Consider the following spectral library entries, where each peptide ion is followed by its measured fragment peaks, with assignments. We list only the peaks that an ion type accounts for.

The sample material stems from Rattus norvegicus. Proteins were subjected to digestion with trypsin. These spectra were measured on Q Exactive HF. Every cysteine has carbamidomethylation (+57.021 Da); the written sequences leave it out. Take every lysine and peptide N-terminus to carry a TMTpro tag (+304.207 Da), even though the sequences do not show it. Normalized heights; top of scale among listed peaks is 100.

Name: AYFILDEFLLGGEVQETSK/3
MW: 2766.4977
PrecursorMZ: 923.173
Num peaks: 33
120.081 62 imm(F)
136.076 9 imm(Y)
228.134 7 int VQ
229.118 8 int LD
244.093 7 int GGE
245.077 19 int DE
305.215 9 cleaved tag
342.202 7 int ILD
343.162 4 int GGEV
348.257 18 a1
357.177 6 int EVQ
358.161 12 int LDE
376.252 8 b1
451.320 40 y1
538.352 29 y2
539.315 10 b2
639.400 31 y3
686.384 53 b3
768.443 27 y4
799.469 100 b4
878.490 9 y5-H2O
879.475 11 y5-NH3
896.502 29 y5
912.552 59 b5
995.571 15 y6
1027.580 50 b6
1156.623 83 b7
1181.634 10 y8
1238.655 29 y9
1275.698 9 a8
1303.692 44 b8
1351.741 8 y10
1416.777 15 b9
How sure: very high, 99%

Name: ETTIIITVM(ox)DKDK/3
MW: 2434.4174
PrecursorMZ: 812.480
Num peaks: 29
305.215 27 cleaved tag
434.257 34 b1
451.320 63 y1
535.305 16 b2
566.347 16 y2
636.353 41 b3
721.442 14 a4
731.426 13 b4-H2O
749.437 97 b4
862.521 100 b5
975.605 55 b6
998.649 46 y3
1058.642 17 b7-H2O
1076.653 25 b7
1113.677 25 y4
1157.711 18 b8-H2O
1196.716 41 y5-CH4SO
1260.713 11 y5
1295.784 19 y6-CH4SO
1359.780 11 y6
1373.788 12 b10-CH4SO
1396.832 41 y7-CH4SO
1460.831 15 y7
1509.914 31 y8-CH4SO
1573.914 15 y8
1623.002 12 y9-CH4SO
1686.998 14 y9
1921.115 19 b12-CH4SO
1985.123 17 b12
How sure: very high, 99%

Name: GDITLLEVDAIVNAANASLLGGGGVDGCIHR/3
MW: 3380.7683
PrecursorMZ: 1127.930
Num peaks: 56
175.119 11 y1
186.087 4 int NA
243.134 8 int LE
257.125 3 int NAA
285.156 3 int VNA
286.140 4 int VDA
312.178 5 y2
326.134 4 int EVD-H2O
344.145 8 int EVD
457.229 7 int LEVD
477.263 7 b2
590.347 10 b3
642.314 44 y5
673.385 10 b4-H2O
691.395 26 b4
757.341 7 y6
776.483 2 a5
786.469 23 b5-H2O
804.479 83 b5
856.409 2 y7
913.431 5 y8
917.563 87 b6
970.451 9 y9
1018.614 2 a7
1027.474 17 y10
1046.606 100 b7
1067.469 4 y11-NH3
1084.496 71 y11
1145.675 51 b8
1180.561 3 y12-NH3
1197.580 42 y12
1242.693 3 b9-H2O
1260.702 35 b9
1310.665 17 y13
1313.729 3 b10-H2O
1331.740 63 b10
1380.677 2 y14-NH3
1397.696 32 y14
1416.832 2 a11
1426.812 2 b11-H2O
1444.824 32 b11
1468.734 16 y15
1543.892 14 b12
1565.752 3 y16-NH3
1582.777 23 y16
1636.791 3 y17-NH3
1653.813 19 y17
1657.935 3 b13
1710.959 3 b14-H2O
1724.852 10 y18
1728.971 37 b14
1821.870 4 y19-NH3
1838.893 17 y19
1937.962 10 y20
1968.062 4 b17-NH3
1985.090 15 b17
How sure: very high, 99%

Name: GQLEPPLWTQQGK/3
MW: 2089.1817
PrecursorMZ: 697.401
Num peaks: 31
159.092 20 imm(W)
183.149 2 int PL-CO
211.144 2 int PL
230.114 3 int TQ
257.125 2 int QQ
305.215 4 cleaved tag
308.197 10 int PPL
362.236 2 b1
451.320 11 y1
490.295 14 b2
494.276 5 int PPLW
508.342 34 y2
575.384 4 a3
595.323 2 int PPLWT
603.379 20 b3
619.374 8 y3-NH3
636.403 16 y3
691.395 2 p-H2O+++
704.427 9 a4
723.383 3 int PPLWTQ
732.421 100 b4
746.448 4 y4-H2O
747.432 7 y4-NH3
764.459 8 y4
829.473 11 b5
865.507 10 y5
1011.616 5 a7
1039.611 17 b7
1051.586 4 y6
1225.691 3 b8
1358.775 9 y9
How sure: very high, 99%

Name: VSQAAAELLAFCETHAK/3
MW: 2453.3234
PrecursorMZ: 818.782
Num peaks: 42
110.071 22 imm(H)
120.081 10 imm(F)
201.087 8 int AE
272.124 3 int AAE
305.214 11 cleaved tag
376.288 7 a1
380.736 4 y4++
404.283 21 b1
451.320 37 y1
491.315 5 b2
522.357 46 y2
601.363 5 b3-H2O
619.374 15 b3
659.416 44 y3
690.411 41 b4
760.464 16 y4
761.448 62 b5
832.485 54 b6
871.497 5 y5-H2O
889.507 14 y5
933.533 3 a7
961.528 100 b7
1032.509 3 y6-NH3
1046.617 3 a8
1049.537 35 y6
1074.612 58 b8
1187.696 28 b9
1196.605 36 y7
1258.734 20 b10
1267.643 37 y8
1380.728 17 y9
1405.805 4 b11
1493.810 8 y10
1622.856 5 y11
1693.890 6 y12
1764.927 3 y13
1835.963 4 y14
1904.981 3 a15
1932.985 3 b15
2004.012 5 b16
2051.059 6 y16
2454.335 59 p
How sure: very high, 99%